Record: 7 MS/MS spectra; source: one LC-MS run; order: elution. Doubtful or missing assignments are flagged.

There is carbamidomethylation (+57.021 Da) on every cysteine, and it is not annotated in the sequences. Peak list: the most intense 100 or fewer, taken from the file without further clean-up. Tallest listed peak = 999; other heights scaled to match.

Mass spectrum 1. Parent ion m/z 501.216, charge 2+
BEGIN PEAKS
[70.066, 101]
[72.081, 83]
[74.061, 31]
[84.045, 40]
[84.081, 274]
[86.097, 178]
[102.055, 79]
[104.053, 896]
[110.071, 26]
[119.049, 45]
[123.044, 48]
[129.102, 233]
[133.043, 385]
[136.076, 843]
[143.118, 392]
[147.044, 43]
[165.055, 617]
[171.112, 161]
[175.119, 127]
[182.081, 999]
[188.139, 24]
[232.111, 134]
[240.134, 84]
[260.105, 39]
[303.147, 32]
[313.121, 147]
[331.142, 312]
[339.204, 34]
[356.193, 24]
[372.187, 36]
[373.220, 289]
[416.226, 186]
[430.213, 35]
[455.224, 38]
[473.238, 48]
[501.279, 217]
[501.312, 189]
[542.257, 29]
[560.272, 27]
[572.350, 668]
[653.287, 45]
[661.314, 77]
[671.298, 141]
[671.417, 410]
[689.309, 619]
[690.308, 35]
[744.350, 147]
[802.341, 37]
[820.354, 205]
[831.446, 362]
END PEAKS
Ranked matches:
#1 KGGETSEMY - 99%
Share of listed intensity explained: 45%; Cleavages seen: 5 of 8; Neutral mass: 1000.417 Da; Cleavage: one end was not made by the enzyme
Peak assignments: T immonium 74.061, E-18 immonium 84.045, K-17 immonium 84.081, E immonium 102.055, M immonium 104.053, Y immonium 136.076, y1 182.081, y2 313.121, b4 372.187, b5-18 455.224, b5 473.238, b6-18 542.257, b6 560.272, a7 661.314, b7-18 671.298, b7 689.309, b7+i 690.308, b8-18 802.341, b8 820.354

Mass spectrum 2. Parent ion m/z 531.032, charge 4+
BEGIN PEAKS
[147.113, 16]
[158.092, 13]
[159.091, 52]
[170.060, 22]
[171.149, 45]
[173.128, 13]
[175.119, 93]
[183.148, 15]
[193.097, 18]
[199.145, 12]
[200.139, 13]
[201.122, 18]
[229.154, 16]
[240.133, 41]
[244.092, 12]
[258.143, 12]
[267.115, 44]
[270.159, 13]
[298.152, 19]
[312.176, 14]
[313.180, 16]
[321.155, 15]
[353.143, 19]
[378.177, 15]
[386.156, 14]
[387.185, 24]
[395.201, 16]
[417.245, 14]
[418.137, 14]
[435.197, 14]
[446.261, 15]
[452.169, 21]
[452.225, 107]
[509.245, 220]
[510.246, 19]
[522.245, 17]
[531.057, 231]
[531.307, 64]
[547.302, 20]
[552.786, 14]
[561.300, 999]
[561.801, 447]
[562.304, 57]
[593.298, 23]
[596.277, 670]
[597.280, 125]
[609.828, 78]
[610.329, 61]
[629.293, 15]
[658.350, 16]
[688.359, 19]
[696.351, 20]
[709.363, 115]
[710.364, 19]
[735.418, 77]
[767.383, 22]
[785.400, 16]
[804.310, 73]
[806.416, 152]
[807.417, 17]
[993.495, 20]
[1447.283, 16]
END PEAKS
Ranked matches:
#1 KEEP[Oxidation]PSLRPAPPPISGGGYR - 25%
#2 KEEPP[Oxidation]SLRPAPPPISGGGYR - 25%
#3 KEEPPSLRP[Oxidation]APPPISGGGYR - 25%
Same sequence; the site is what is uncertain.
Neutral mass: 2120.099 Da
Peak assignments, taking the likeliest candidate: y1-17 158.092, int(SL-28) 173.128, y1 175.119, int(SL) 201.122, b2-18 240.133, b2 258.143, y2-17 321.155, y3-17 378.177, b3 387.185, y3 395.201, y4-17 435.197, y4 452.225, y5 509.245, y5+i 510.246, b10-17^2 552.786, b10^2 561.300, b10^2+i 561.801, b10^2+2i 562.304, y6 596.277, y6+i 597.280, b11^2 609.828, b11^2+i 610.329, b12^2 658.350, y7 709.363, y7+i 710.364, y8 806.416, y8+i 807.417

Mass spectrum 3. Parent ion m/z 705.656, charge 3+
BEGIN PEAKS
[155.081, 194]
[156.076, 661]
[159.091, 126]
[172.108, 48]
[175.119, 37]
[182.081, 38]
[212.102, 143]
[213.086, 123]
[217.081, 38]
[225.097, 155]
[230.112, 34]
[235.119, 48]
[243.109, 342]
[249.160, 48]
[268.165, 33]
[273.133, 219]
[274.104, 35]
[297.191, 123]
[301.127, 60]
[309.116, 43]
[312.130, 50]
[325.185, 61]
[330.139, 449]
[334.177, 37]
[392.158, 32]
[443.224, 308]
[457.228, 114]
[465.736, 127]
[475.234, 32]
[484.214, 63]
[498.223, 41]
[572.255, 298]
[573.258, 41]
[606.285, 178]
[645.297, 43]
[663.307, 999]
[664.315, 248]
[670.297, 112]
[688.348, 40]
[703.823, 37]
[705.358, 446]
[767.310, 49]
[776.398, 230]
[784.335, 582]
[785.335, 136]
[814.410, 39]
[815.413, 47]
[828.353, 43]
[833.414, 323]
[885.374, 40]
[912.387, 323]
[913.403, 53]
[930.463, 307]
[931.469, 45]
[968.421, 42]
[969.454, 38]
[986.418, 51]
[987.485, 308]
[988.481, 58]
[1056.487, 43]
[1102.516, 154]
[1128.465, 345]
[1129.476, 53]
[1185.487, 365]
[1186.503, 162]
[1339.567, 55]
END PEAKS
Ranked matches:
#1 NWRDPDQTDGPGLGYLSSH - 99%
Share of listed intensity explained: 84%; Cleavages seen: 16 of 18; Neutral mass: 2113.946 Da; Cleavage: one end was not made by the enzyme
Peak assignments: int(GP) 155.081, y1 156.076, W immonium 159.091, int(GPG) 212.102, int(DP) 213.086, int(TD) 217.081, y2-18 225.097, int(QT) 230.112, y2 243.109, int(PGL) 268.165, a2 273.133, int(TDG) 274.104, b2 301.127, y3-18 312.130, int(GPGL) 325.185, y3 330.139, int(LGY) 334.177, y4 443.224, b3 457.228, y9^2 465.736, int(RDPD) 484.214, b8-18^2 498.223, b4 572.255, b4+i 573.258, y5 606.285, y6-18 645.297, y6 663.307, y6+i 664.315, b6-17 767.310, y7 776.398, b6 784.335, b6+i 785.335, b15-17^2 828.353, y8 833.414, b7 912.387, y9 930.463, y9+i 931.469, y10 987.485, y10+i 988.481, y11 1102.516, b9 1128.465, b9+i 1129.476, b10 1185.487, b12 1339.567

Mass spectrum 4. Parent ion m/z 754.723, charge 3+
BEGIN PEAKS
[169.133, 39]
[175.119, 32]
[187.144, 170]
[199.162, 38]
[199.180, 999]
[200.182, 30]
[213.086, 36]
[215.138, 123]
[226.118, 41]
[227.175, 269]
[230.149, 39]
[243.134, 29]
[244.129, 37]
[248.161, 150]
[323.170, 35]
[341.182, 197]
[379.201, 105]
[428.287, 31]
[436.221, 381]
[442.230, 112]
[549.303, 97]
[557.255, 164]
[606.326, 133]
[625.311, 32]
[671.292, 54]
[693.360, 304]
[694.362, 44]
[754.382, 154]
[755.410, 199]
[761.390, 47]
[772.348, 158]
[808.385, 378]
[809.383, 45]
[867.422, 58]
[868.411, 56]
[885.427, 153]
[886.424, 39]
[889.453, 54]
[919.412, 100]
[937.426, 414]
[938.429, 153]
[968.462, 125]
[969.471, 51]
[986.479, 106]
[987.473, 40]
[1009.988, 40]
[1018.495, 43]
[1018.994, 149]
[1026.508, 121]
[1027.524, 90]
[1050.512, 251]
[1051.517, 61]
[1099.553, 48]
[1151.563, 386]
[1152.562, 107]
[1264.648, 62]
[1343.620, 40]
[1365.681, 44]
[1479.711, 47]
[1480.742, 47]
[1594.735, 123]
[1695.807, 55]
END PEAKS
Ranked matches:
#1 IIPDKTN[Deamidated]NTLTIEDSGIGMTK - 45%
#2 IIPDKTNN[Deamidated]TLTIEDSGIGMTK - 35%
Same sequence; the site is what is uncertain.
Neutral mass: 2261.147 Da
Peak assignments, taking the likeliest candidate: int(TL-28) 187.144, a2 199.180, a2+i 200.182, int(PD) 213.086, int(TL) 215.138, b2 227.175, y2-18 230.149, int(IE) 243.134, int(DK) 244.129, y2 248.161, int(PDK) 341.182, y3 379.201, y4 436.221, int(PDKT) 442.230, y5 549.303, int(PDKTN[Deamidated]) 557.255, y6 606.326, y7 693.360, y7+i 694.362, y8 808.385, y8+i 809.383, y9-18 919.412, y9 937.426, y9+i 938.429, y19-17^2 1009.988, y19^2 1018.495, y10 1050.512, y10+i 1051.517, y11 1151.563, y11+i 1152.562, y12 1264.648, y13 1365.681, y16 1695.807

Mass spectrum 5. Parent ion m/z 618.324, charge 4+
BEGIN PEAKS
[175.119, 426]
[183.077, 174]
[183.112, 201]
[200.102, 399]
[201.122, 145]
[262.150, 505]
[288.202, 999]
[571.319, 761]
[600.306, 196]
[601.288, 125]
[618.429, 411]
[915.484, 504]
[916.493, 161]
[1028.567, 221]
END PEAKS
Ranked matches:
#1 AQAQRPNCTLGMLLDTKGPEIR selected as M+1 - 90%
Share of listed intensity explained: 70%; Cleavages seen: 6 of 21; Taxon: Plasmodium berghei; Neutral mass: 2469.267 Da (M+1 peak)
Peak assignments: y1 175.119, b2-17 183.077, b2 200.102, y2 288.202, y5 571.319, y8 915.484, y8+i 916.493, y9 1028.567

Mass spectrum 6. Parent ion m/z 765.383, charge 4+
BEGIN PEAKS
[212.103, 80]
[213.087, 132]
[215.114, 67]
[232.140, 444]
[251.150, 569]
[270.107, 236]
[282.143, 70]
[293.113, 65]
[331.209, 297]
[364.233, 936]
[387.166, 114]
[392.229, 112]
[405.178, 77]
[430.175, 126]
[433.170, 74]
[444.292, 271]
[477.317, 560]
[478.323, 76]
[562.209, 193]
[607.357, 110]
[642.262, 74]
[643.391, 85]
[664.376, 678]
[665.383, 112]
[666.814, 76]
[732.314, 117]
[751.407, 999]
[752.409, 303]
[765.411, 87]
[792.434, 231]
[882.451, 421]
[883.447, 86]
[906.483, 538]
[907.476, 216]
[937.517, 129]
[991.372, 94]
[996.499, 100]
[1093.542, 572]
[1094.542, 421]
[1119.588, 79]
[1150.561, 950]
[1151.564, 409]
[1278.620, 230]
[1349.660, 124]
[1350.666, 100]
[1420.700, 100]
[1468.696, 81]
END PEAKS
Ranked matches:
#1 IHILPSMNPDGYEVAAAQGPNMSGYLVGR selected as M+1 - 90%
Share of listed intensity explained: 90%; Cleavages seen: 18 of 28; Neutral mass: 3057.503 Da (M+1 peak)
Peak assignments: int(NP) 212.103, int(PD) 213.087, y2-17 215.114, y2 232.140, b2 251.150, int(PDG) 270.107, int(YE) 293.113, y3 331.209, b3 364.233, int(PSMN) 430.175, int(PDGY) 433.170, y4 444.292, b4 477.317, b4+i 478.323, int(PDGYE) 562.209, y5 607.357, b6-18 643.391, y6 664.376, y6+i 665.383, y13-17^2 666.814, y7 751.407, y7+i 752.409, b7 792.434, y8 882.451, y8+i 883.447, b8 906.483, y9 996.499, y10 1093.542, y10+i 1094.542, y11 1150.561, y11+i 1151.564, y12 1278.620, y13 1349.660, y13+i 1350.666, y14 1420.700

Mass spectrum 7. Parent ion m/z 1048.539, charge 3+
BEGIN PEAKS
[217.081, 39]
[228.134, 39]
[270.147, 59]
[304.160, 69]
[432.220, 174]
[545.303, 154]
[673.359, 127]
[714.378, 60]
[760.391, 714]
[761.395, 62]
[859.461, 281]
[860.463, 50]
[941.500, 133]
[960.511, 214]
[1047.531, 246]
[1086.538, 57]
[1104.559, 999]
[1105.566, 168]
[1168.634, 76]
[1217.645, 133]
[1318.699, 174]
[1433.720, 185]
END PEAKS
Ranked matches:
#1 SSLGQQLNLNLLENWDTLGSTVSQLQER - 99%
Share of listed intensity explained: 94%; Cleavages seen: 14 of 27; Neutral mass: 3142.595 Da; Cleavage: one end was not made by the enzyme
Peak assignments: int(DT) 217.081, int(LN) 228.134, b3-18 270.147, y2 304.160, y3 432.220, y4 545.303, y5 673.359, b7 714.378, y6 760.391, y6+i 761.395, y7 859.461, y7+i 860.463, b9 941.500, y8 960.511, y10-18 1086.538, y10 1104.559, y10+i 1105.566, b11 1168.634, y11 1217.645, y12 1318.699, y13 1433.720

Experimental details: enzyme=trypsin. Run on Q Exactive Plus.